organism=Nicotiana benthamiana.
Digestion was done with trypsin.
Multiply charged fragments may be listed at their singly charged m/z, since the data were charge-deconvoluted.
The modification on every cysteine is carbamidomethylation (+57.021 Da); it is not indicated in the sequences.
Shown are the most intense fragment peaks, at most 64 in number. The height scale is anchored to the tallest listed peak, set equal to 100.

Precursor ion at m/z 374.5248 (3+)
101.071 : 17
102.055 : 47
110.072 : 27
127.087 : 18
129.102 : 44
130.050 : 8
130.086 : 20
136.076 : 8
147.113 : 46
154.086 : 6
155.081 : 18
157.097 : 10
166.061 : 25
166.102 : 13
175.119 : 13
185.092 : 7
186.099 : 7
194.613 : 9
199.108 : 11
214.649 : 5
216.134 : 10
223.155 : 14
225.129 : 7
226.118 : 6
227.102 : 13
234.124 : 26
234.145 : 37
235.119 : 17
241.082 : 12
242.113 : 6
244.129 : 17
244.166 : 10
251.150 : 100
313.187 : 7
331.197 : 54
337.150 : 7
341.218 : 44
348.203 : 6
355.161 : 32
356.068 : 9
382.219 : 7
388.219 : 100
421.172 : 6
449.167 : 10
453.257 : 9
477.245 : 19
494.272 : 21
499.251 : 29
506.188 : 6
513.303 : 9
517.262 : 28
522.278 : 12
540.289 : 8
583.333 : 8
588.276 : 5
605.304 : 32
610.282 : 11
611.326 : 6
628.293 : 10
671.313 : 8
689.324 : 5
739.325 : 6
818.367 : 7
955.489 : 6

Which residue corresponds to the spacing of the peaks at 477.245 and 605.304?
The residue mass of glutamine (Q) is 128.059, which matches the gap of 128.059.

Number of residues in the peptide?
The peptide is 10 residues long.

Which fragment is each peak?
147.113,y1 +K
234.145,y2 +S
331.197,y3 +P
166.102,y3++
388.219,y4 +G
194.613,y4++
517.262,y5 +E
251.150,b2 +LH
348.203,b3 +P
477.245,b4 +E
605.304,b5 +Q
129.102,y1-H2O
130.086,y1-NH3
216.134,y2-H2O
313.187,y3-H2O
157.097,y3-H2O++
186.099,y4-NH3++
499.251,y5-H2O
628.293,y6-NH3
588.276,b5-NH3
223.155,a2
127.087,internal-GP-CO
155.081,internal-GP
185.092,internal-PS
199.108,internal-PE-CO
227.102,internal-PE
235.119,internal-HP
242.113,internal-GPS
337.150,internal-PEQ-H2O
355.161,internal-PEQ
101.071,Imm-Q
102.055,Imm-E
110.072,Imm-H

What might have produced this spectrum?
LHPEQEGPSK
Estimated confidence: very high

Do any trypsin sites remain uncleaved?
Missed cleavages: none.

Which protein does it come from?
ABC transporter F family member 4 (LOC107820604, A0A1S4CMC7, Nicotiana tabacum), residues 588 to 597.